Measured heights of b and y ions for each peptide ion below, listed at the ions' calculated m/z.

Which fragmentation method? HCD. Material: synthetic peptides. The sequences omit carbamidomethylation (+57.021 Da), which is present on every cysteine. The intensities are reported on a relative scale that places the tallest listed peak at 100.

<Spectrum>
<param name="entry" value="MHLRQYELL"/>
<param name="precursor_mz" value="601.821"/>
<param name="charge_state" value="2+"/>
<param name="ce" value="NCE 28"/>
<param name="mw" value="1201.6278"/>
<mz>132.10 245.19 269.11 333.68 374.23 382.19 415.21 479.73 536.27 538.29 666.35 821.45 829.41 934.54 958.46 1071.54</mz>
<I>8 16 30 2 1 6 9 100 62 4 5 9 10 31 59 18</I>
<label>"y1+" "y2+" "b2+" "b5++" "y3+" "b3+" "b6++" "b7++" "b8++" "b4+" "b5+" "y6+" "b6+" "y7+" "b7+" "b8+"</label>
</Spectrum>

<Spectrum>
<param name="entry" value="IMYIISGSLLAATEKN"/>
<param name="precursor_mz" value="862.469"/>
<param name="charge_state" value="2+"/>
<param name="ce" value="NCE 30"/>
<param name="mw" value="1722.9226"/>
<mz>133.06 245.13 261.16 408.20 491.25 521.28 562.28 633.32 746.40 1003.54 1090.57 1203.66 1316.74 1479.81</mz>
<I>11 68 10 100 16 46 27 18 13 34 66 58 17 8</I>
<label>"y1+" "b2+" "y2+" "b3+" "y4+" "b4+" "y5+" "y6+" "y7+" "y10+" "y11+" "y12+" "y13+" "y14+"</label>
</Spectrum>

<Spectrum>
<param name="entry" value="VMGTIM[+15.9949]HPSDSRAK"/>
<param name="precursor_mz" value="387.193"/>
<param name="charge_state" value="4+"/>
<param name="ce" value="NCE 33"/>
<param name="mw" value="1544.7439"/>
<mz>147.11 218.15 231.12 231.15 380.70 420.21 449.23 461.28 522.75 543.24 576.31 579.29 658.32 663.34 760.39 897.45 1044.49</mz>
<I>14 3 4 19 23 3 19 35 15 3 7 9 10 22 100 19 2</I>
<label>"y1+" "y2+" "b2+" "y4++" "y7++" "y11+++" "y8++" "y4+" "y9++" "b10++" "y5+" "y10++" "y12++" "y6+" "y7+" "y8+" "y9+"</label>
</Spectrum>

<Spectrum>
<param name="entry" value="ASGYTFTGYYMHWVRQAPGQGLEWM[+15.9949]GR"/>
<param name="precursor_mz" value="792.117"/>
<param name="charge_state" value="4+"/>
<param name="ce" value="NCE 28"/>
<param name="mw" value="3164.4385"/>
<mz>159.08 175.12 216.10 232.14 379.16 480.21 501.25 525.25 565.26 573.77 641.98 694.30 751.37 794.37 800.90 807.38 813.38 847.06 864.40 893.94 896.09 929.76 929.77 962.47 984.12 992.46 997.78 1003.13 1027.99 1049.48 1109.53 1146.54 1180.04 1217.57 1219.57 1270.09 1343.63 1394.14 1394.15</mz>
<I>58 16 11 10 18 13 12 7 39 35 10 42 29 17 36 8 52 66 27 58 73 100 100 76 13 7 16 23 38 10 36 43 9 9 40 41 13 11 11</I>
<label>"b2+" "y1+" "b3+" "y2+" "b4+" "b5+" "y13+++" "y9++" "y4+" "y10++" "y16+++" "y5+" "y13++" "y19+++" "y14++" "y6+" "y20+++" "y21+++" "y7+" "y15++" "y22+++" "b24+++" "y23+++" "y16++" "y24+++" "y8+" "b26+++" "y25+++" "y17++" "y9+" "y18++" "y10+" "b21++" "y11+" "y20++" "y21++" "y22++" "b24++" "y23++"</label>
</Spectrum>

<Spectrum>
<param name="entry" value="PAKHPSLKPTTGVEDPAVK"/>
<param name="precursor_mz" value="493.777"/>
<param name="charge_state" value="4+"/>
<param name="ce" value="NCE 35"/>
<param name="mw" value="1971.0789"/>
<mz>147.11 159.11 169.10 207.64 217.63 246.18 266.16 297.19 317.22 366.21 379.21 414.27 430.26 434.25 438.92 458.24 513.62 520.28 529.30 529.31 557.29 608.35 609.33 625.68 657.88 658.34 722.40 731.42 757.41 769.92 779.91 814.43 863.96 915.48 1113.58</mz>
<I>37 4 24 10 3 18 5 19 7 4 4 100 10 13 7 4 9 22 19 19 5 23 5 6 9 35 4 5 8 6 13 19 5 7 10</I>
<label>"y1+" "y3++" "b2+" "y4++" "b4++" "y2+" "b5++" "b3+" "y3+" "b7++" "y7++" "y4+" "b8++" "b4+" "b13+++" "y9++" "y15+++" "b15+++" "y5+" "b10++" "y11++" "b12++" "b18+++" "y18+++" "b13++" "y6+" "b14++" "b7+" "y7+" "y15++" "b15++" "y8+" "b17++" "y9+" "y11+"</label>
</Spectrum>

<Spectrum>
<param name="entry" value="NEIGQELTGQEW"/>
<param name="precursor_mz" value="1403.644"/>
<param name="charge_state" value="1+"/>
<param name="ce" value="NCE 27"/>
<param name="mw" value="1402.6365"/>
<mz>205.10 244.09 334.14 357.18 414.20 462.20 519.22 542.26 620.27 671.30 733.35 784.38 862.39 885.43 942.45 990.45 1047.47 1070.51 1160.56 1199.55 1289.60</mz>
<I>5 29 5 38 12 7 12 28 36 100 61 69 28 69 26 10 43 57 28 77 6</I>
<label>"y1+" "b2+" "y2+" "b3+" "b4+" "y3+" "y4+" "b5+" "y5+" "b6+" "y6+" "b7+" "y7+" "b8+" "b9+" "y8+" "y9+" "b10+" "y10+" "b11+" "y11+"</label>
</Spectrum>

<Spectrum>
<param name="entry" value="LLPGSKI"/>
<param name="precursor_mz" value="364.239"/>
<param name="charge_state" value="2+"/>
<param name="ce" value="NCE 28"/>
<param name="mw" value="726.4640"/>
<mz>132.10 227.18 251.16 260.20 307.70 324.23 347.23 404.25 468.28 501.30 596.38 614.39</mz>
<I>6 23 92 22 1 1 14 39 1 100 1 8</I>
<label>"y1+" "b2+" "y5++" "y2+" "y6++" "b3+" "y3+" "y4+" "b5+" "y5+" "b6+" "y6+"</label>
</Spectrum>

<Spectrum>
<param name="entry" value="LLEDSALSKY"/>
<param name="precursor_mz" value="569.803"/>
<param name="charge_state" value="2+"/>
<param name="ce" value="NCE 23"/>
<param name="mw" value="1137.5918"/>
<mz>182.08 227.18 310.18 356.22 397.21 456.72 471.24 479.27 510.29 513.26 558.28 581.33 629.31 668.36 742.40 783.39 829.43 912.43 957.53 1025.52</mz>
<I>11 48 6 7 11 3 5 9 6 6 2 5 6 8 7 20 6 100 9 14</I>
<label>"y1+" "b2+" "y2+" "b3+" "y3+" "y8++" "b4+" "b9++" "y4+" "y9++" "b5+" "y5+" "b6+" "y6+" "b7+" "y7+" "b8+" "y8+" "b9+" "y9+"</label>
</Spectrum>